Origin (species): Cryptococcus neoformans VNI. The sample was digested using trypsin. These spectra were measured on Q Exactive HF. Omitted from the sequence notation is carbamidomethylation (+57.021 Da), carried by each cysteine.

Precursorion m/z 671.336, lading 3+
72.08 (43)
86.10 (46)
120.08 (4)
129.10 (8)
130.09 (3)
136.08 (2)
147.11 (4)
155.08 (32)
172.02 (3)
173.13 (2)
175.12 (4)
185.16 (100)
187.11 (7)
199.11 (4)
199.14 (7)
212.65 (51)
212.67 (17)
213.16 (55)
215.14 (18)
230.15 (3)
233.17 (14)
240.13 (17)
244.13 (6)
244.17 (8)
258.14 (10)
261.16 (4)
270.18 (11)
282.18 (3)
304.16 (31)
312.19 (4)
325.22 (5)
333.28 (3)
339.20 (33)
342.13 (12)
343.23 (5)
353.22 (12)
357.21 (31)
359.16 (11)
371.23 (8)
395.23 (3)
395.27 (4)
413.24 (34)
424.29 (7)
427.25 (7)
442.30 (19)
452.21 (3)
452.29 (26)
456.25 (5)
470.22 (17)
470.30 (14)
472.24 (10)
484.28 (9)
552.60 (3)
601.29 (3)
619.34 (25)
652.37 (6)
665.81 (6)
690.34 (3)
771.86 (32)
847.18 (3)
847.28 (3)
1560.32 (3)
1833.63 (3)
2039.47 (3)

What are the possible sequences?
VLGSIPDEKPGNDATVDER, 99%

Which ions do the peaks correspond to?
72.08 (imm(V)), 86.10 (imm(L/I)), 155.08 (internal PG), 175.12 (y(1)+), 185.16 (a(2)+), 213.16 (b(2)+), 230.15 (internal EK-CO), 240.13 (internal EK-H2O), 258.14 (internal EK), 270.18 (b(3)+), 304.16 (y(2)+), 339.20 (b(4)-H2O+), 342.13 (internal PDE), 357.21 (b(4)+), 371.23 (internal LGSI), 442.30 (a(5)+), 452.29 (b(5)-H2O+), 470.22 (internal PDEK), 470.30 (b(5)+), 601.29 (y(11)++), 665.81 (y(12)++), 690.34 (y(6)+), 771.86 (y(14)++)

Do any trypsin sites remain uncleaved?
Missed cleavages: none.

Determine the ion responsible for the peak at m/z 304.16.
m/z 304.16 corresponds to y(2)+, i.e. the last 2 residues (ER), charge 1+.

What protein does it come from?
Endothelin-converting enzyme (CNAG_03935, J9VP38), residues 179 to 197.